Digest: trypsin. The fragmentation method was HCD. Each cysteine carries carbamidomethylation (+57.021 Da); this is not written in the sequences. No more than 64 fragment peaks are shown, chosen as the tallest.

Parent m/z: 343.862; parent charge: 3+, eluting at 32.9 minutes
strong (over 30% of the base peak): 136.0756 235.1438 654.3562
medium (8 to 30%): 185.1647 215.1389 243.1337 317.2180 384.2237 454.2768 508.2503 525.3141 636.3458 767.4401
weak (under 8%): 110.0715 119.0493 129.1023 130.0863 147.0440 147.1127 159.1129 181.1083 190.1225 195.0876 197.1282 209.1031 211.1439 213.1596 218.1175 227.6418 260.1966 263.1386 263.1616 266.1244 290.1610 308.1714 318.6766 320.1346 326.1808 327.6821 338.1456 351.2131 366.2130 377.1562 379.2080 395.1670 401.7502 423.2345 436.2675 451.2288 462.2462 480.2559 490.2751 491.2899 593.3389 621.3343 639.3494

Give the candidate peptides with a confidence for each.
YVLEAHGLK (secure)

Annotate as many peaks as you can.
136.0756 Imm-Y; 235.1438 a2; 654.3562 y6; 525.3141 y5; 215.1389 int. LE-CO; 185.1647 int. VL-CO; 317.2180 y3; 384.2237 y7 2+; 454.2768 y4; 767.4401 y7; 636.3458 y6-H2O; 243.1337 int. LE; 147.1127 y1; 318.6766 y6-H2O 2+; 110.0715 Imm-H; 129.1023 y1-H2O; 130.0863 y1-NH3; 395.1670 int. EAHG; 266.1244 int. AHG; 379.2080 int. AHGL; 209.1031 int. AH; 338.1456 int. EAH; 213.1596 int. VL; 195.0876 int. HG; 263.1386 b2; 320.1346 int. EAH-H2O; 308.1714 int. HGL; 159.1129 y3 2+; 263.1616 y5 2+; 436.2675 y4-H2O; 227.6418 y4 2+; 260.1966 y2; 327.6821 y6 2+; 451.2288 int. LEAH; 181.1083 int. AH-CO

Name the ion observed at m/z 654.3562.
m/z 654.3562 is identified as y6, representing the last 6 residues (EAHGLK), charge 1+.

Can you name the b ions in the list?
b2.

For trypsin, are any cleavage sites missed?
None.

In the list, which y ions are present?
y1, y2, y3, y4, y5, y6 and y7.